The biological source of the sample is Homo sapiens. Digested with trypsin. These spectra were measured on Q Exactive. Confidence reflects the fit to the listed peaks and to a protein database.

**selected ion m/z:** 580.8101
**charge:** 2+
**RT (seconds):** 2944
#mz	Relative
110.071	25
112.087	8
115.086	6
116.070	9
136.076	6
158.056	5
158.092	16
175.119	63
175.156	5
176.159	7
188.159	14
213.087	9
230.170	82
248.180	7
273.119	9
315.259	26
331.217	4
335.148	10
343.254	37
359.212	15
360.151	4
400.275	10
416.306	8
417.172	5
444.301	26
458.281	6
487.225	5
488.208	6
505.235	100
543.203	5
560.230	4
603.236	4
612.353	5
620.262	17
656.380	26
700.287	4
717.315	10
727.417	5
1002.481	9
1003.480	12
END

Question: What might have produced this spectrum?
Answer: (tmt)-LTPN(deam)AGSDR, probability 0.99

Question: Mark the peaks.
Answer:
112.087 imm. R-NH3
158.092 y1-NH3
175.119 y1
213.087 internal PN(deam)
230.170 cleaved tag
273.119 y2-NH3
315.259 a1
343.254 b1
360.151 y3-NH3
416.306 a2
417.172 y4-NH3
444.301 b2
487.225 y5-H2O
488.208 y5-NH3
505.235 y5
543.203 internal PN(deam)AGSD
603.236 y6-NH3
620.262 y6
656.380 b4
700.287 y7-NH3
717.315 y7
727.417 b5

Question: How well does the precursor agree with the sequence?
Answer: The deviation from the calculated m/z of 580.8091 is +1.8 ppm.

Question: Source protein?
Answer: E3 SUMO-protein ligase RanBP2 (RANBP2, P49792), residues 1254 to 1262.